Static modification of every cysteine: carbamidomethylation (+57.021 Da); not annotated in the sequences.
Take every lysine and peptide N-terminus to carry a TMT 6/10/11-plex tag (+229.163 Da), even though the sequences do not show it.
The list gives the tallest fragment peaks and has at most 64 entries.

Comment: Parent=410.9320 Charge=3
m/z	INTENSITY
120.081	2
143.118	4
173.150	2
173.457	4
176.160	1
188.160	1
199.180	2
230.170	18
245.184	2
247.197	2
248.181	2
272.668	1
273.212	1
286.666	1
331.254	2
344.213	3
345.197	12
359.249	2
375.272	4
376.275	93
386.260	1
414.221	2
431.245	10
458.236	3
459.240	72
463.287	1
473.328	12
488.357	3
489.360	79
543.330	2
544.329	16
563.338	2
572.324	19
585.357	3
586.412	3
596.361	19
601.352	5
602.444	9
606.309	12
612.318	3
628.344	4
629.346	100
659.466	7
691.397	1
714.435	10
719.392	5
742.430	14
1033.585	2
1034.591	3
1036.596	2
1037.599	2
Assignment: DNLGIIK
Match confidence: 0.99
Also possible: none in contention
PTMs: only the fixed ones; Calculated monoisotopic mass: 1229.7749 Da; Precursor neutral mass: 1229.774 Da; Residues whose order the peaks leave open: none
Fragment annotation: 629.346 (b4); 376.275 (y1); 489.360 (y2); 459.240 (b2); 572.324 (b3); 230.170 (tag ion); 544.329 (a3); 742.430 (b5); 345.197 (b1); 714.435 (a5); 431.245 (a2); 602.444 (y3); 659.466 (y4); 601.352 (a4); 612.318 (b4-NH3); 359.249 (y1-NH3); 245.184 (y2²⁺)

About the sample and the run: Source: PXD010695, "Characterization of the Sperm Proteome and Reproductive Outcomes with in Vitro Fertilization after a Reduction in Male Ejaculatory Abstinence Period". Sample origin: Homo sapiens. Experimental condition: material: sperm from semen; clinical group: normal. The enzyme used for digestion was trypsin. Peptides were fragmented with HCD and the spectra were recorded on Orbitrap Fusion.